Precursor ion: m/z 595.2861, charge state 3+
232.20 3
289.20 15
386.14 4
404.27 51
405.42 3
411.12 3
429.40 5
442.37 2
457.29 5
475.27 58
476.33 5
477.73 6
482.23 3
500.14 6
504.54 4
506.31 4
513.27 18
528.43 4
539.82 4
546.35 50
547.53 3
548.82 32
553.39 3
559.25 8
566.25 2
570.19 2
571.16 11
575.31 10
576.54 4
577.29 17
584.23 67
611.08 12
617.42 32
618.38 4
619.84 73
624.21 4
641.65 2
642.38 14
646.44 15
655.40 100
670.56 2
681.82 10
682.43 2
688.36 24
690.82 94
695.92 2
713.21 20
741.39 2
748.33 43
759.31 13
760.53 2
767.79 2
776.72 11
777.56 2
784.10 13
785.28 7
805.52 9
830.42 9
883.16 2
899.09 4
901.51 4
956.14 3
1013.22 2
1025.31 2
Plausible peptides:
1. GRGPGGESGGAAAAAAAADGGR (moderate)
2. GRGPGGDSGAAAAAAAAADGGR (very weak)
Precursor neutral mass: 1782.836 Da
Peak labels, assuming the first: y2 = 232.20; y3 = 289.20; y4-H2O = 386.14; y4 = 404.27; y4 iso1 = 405.42; y5-H2O = 457.29; y5 = 475.27; y5 iso1 = 476.33; b6 = 482.23; y13-H2O++ = 506.31; b13++ = 513.27; b14-H2O++ = 539.82; y6 = 546.35; y6 iso1 = 547.53; b14++ = 548.82; b15-H2O++ = 575.31; b15++ = 584.23; b16-H2O++ = 611.08; y7 = 617.42; y7 iso1 = 618.38; b16++ = 619.84; b17-H2O++ = 646.44; b17++ = 655.40; b18-H2O++ = 681.82; y8 = 688.36; b18++ = 690.82; b19++ = 748.33; y9 = 759.31; b20++ or y20-H2O++ = 776.72; b21++ = 805.52; y10 = 830.42; y11 = 901.51

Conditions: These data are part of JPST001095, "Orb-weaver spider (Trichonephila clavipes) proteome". The biological source of the sample is Trichonephila clavipes. Digestion protease: trypsin. Data acquired on LTQ Orbitrap. Fragments were measured at unit resolution, so match them within 0.5 m/z.